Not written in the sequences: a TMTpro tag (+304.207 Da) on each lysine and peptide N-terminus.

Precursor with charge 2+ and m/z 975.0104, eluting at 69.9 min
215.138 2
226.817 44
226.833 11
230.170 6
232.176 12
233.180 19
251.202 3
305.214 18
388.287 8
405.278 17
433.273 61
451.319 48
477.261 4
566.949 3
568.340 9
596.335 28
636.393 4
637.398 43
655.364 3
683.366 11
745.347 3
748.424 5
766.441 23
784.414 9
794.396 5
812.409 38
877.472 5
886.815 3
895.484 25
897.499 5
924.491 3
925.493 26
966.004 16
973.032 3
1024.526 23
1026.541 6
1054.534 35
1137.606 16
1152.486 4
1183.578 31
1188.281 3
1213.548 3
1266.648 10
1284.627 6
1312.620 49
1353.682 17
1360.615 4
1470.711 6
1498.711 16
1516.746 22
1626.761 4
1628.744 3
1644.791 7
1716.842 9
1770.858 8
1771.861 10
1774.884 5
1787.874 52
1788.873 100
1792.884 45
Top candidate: QYSELEEEWK
Match confidence: confident
Other candidates: nothing close
Modifications: only the fixed ones; Monoisotopic mass: 1948.0075 Da; Precursor mass error: -0.6 ppm; Bond coverage: 9 of 9; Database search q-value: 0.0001; Neutral mass: 1948.006 Da
Fragment assignments:
intact tag: 305.214
a1: 405.278
b1: 433.273
y1: 451.319
a2: 568.340
b2: 596.335
y2: 637.398
b3: 683.366
y3-H2O: 748.424
y3: 766.441
a4: 784.414
b4-H2O: 794.396
b4: 812.409
y4-H2O: 877.472
y4: 895.484
a5: 897.499
b5: 925.493
prec-H2O^2+: 966.004
y5: 1024.526
a6: 1026.541
b6: 1054.534
y6: 1137.606
b7: 1183.578
y7: 1266.648
a8: 1284.627
b8: 1312.620
y8: 1353.682
a9: 1470.711
b9: 1498.711
y9: 1516.746

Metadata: The protease used was trypsin. Acquired on Orbitrap Fusion Lumos.